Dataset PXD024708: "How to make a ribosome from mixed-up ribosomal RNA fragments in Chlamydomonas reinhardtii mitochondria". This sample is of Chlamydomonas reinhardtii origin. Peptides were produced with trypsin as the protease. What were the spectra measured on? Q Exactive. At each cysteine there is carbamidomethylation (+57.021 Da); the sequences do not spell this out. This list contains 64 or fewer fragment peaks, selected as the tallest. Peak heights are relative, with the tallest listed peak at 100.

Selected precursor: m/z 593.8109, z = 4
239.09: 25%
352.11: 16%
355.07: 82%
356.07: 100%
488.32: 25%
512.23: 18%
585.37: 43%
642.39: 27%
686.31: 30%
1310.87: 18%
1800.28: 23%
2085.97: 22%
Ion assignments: 488.32: y4 | 585.37: y5 | 642.39: y6 | 686.31: b6 | 512.23: int PPTTD
Proposed peptide: RVDDEALSPHPPTTDVGPLTVR (prob. 0.60); else another sequence or form (prob. 0.40)
Precursor neutral mass: 2371.214 Da